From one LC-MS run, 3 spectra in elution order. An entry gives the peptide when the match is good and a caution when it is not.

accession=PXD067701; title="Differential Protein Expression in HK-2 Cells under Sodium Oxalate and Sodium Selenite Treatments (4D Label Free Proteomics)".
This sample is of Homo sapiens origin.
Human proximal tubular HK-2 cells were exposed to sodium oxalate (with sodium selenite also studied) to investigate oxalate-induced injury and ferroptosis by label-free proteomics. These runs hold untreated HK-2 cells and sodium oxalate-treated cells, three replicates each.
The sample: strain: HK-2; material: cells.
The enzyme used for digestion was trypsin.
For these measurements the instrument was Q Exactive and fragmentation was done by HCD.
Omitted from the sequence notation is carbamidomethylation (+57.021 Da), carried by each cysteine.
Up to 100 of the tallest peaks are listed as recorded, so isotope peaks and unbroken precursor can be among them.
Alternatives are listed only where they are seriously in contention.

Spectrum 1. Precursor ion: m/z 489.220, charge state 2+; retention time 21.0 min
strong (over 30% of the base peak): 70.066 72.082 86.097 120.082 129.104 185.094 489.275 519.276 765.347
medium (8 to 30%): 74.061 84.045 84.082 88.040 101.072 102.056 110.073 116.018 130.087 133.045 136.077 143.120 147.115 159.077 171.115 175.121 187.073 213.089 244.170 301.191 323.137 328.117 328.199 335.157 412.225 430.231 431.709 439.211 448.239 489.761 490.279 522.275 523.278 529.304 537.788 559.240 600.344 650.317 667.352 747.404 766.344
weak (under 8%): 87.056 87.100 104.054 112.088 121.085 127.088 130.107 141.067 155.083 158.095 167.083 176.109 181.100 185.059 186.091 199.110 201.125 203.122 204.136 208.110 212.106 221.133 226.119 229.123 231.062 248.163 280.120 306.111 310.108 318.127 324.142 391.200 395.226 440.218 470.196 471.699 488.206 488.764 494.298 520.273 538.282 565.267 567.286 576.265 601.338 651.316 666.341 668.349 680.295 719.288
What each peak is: 70.066 = imm P, 86.097 = imm L/I, 87.100 = imm L/I isotope, 88.040 = a1, 104.054 = imm M, 112.088 = imm R-NH3, 133.045 = imm C(cam), 158.095 = y1-NH3, 175.121 = y1, 185.094 = a2, 213.089 = b2, 310.108 = b3-H2O, 318.127 = y2-NH3, 328.117 = b3, 335.157 = y2, 448.239 = y3, 519.276 = y4, 650.317 = y5, 651.316 = y5 isotope, 765.347 = y6, 766.344 = y6 isotope
What it could be:
1. DPDMALCR (almost certain, 98%)
Neutral mass: 976.425 Da; Order not fixed by the main ion series: D1-P2

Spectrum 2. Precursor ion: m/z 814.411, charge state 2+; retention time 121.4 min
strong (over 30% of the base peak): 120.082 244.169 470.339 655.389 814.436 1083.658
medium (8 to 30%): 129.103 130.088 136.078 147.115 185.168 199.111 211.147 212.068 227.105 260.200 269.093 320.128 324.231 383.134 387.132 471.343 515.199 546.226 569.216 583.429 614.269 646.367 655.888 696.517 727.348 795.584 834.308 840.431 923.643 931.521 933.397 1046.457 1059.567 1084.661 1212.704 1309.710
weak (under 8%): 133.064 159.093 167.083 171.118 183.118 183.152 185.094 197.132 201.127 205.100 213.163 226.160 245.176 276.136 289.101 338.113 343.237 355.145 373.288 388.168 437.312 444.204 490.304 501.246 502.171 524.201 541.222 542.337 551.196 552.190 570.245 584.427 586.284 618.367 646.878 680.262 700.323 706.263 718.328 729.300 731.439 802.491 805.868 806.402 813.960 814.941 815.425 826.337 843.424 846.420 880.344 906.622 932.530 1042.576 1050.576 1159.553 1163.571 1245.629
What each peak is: 120.082 = imm F, 129.103 = y1-H2O, 130.088 = y1-NH3, 147.115 = y1, 159.093 = imm W, 212.068 = b2, 244.169 = y2, 269.093 = b3, 343.237 = y3, 383.134 = b4, 490.304 = y4, 541.222 = a5, 551.196 = b5-H2O, 552.190 = b5-NH3, 569.216 = b5, 618.367 = y5, 731.439 = y6, 802.491 = y7, 880.344 = b8-NH3, 931.521 = y8, 932.530 = y8 isotope, 1042.576 = y9-NH3, 1059.567 = y9
What it could be:
1. N[-17.0265]NGNWQEALQFVPK (less likely, 25%)
2. NN[-17.0265]GNWQEALQFVPK (less likely, 25%)
3. NNGN[-17.0265]WQEALQFVPK (less likely, 25%)
Localization is not certain.
Neutral mass: 1626.807 Da

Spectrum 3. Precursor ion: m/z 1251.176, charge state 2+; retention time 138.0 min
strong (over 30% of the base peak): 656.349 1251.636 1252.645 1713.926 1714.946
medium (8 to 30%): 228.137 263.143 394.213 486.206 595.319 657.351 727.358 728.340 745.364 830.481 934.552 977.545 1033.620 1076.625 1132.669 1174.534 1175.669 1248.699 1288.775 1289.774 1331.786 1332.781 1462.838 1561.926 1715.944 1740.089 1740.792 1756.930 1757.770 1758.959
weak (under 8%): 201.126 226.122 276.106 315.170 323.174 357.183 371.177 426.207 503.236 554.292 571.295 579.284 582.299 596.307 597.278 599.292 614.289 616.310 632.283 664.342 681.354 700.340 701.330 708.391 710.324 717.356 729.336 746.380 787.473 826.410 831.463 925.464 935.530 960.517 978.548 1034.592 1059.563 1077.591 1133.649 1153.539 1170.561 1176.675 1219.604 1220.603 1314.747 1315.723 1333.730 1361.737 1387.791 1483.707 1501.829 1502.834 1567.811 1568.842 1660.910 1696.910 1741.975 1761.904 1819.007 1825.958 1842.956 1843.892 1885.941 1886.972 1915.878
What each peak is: 276.106 = b3, 315.170 = internal SLN, 357.183 = internal NLE, 371.177 = b4-H2O, 486.206 = b5-NH3, 503.236 = b5, 599.292 = b6-NH3, 616.310 = b6, 727.358 = b7-H2O, 728.340 = b7-NH3, 745.364 = b7, 830.481 = y7, 960.517 = y8-NH3, 977.545 = y8, 978.548 = y8 isotope, 1059.563 = y9-NH3, 1076.625 = y9, 1153.539 = b11-NH3, 1170.561 = b11, 1175.669 = y10, 1176.675 = y10 isotope, 1314.747 = y12-NH3, 1331.786 = y12, 1332.781 = y12 isotope, 1756.930 = y16, 1842.956 = b18
What it could be:
1. GMSLNLEPDNVGVVVFGNDKLIK[+43.0058] (less likely, 25%)
2. GMSLNLEPDNVGVVVFGNDK[+43.0058]LIK (less likely, 15%)
Localization is not certain.
Neutral mass: 2500.337 Da